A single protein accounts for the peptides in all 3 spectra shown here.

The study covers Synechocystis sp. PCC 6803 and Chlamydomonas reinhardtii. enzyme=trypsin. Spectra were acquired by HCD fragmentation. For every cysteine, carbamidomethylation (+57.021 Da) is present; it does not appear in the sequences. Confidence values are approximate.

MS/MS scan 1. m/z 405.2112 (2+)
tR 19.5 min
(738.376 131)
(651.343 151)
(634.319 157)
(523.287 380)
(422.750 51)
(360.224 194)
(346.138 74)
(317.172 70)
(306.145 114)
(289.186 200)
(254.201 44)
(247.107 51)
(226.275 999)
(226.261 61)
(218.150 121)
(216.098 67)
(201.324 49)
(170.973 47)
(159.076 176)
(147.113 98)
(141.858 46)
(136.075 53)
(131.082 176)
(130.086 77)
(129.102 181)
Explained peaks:
147.113  y1 +K
218.150  y2 +A
289.186  y3 +A
360.224  y4 +A
523.287  y5 +Y
651.343  y6 +Q
738.376  y7 +S
159.076  b2 +AS
129.102  y1-H2O
130.086  y1-NH3
634.319  y6-NH3
131.082  a2
216.098  int(SQ)
306.145  int(YAA)
136.075  imm(Y)
Top hit: ASQYAAAK (99%)

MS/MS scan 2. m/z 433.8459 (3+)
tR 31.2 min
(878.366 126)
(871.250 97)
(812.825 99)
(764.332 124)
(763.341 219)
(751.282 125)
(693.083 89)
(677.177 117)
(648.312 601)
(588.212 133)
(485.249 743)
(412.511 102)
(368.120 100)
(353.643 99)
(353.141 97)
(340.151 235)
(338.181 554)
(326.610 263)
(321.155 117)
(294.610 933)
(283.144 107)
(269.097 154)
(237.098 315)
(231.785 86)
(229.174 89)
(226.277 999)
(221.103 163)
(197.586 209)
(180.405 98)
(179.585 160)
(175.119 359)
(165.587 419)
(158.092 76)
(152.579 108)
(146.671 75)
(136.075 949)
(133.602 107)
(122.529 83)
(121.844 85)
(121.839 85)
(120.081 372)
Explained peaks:
175.119  y1 +R
338.181  y2 +Y
485.249  y3 +F
648.312  y4 +Y
763.341  y5 +D
878.366  y6 +D
269.097  b4++
326.610  b5++ +D
158.092  y1-NH3
321.155  y2-NH3
221.103  b2-CH4SO
588.212  b5-CH4SO
751.282  b6-CH4SO
412.511  precursor-CH4SO+++
368.120  int(HDD)
120.081  imm(F)
136.075  imm(Y)
Top hit: HM(+15.99)HDDYFYR (99%)

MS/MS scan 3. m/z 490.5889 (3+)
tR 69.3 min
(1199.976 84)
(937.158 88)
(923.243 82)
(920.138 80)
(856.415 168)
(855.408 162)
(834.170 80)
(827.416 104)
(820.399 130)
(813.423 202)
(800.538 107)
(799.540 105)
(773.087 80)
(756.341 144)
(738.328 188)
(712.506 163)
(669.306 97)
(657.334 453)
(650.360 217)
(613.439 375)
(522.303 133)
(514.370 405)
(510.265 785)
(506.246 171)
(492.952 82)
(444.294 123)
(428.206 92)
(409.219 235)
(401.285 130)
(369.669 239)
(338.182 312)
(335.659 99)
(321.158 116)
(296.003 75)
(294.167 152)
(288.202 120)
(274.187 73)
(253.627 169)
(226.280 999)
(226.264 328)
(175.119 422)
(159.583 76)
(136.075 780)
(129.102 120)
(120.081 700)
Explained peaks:
175.119  y1 +R
409.219  y3 +AY
510.265  y4 +T
657.334  y5 +F
820.399  y6 +Y
338.182  b3 +LSH
522.303  b5 +LA
650.360  b6 +Q
813.423  b7 +Y
321.158  y2-NH3
120.081  imm(F)
136.075  imm(Y)
Top hit: LSHLAQYFTAYR (99%)

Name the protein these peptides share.
4-alpha-glucanotransferase (CHLRE_02g095126v5, A0A2K3E1T5, Chlamydomonas reinhardtii).

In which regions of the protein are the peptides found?
ASQYAAAK (484-491), LSHLAQYFTAYR (559-570), HMHDDYFYR (731-739).

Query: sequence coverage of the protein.
In residues: 29 of 1066, or 3%.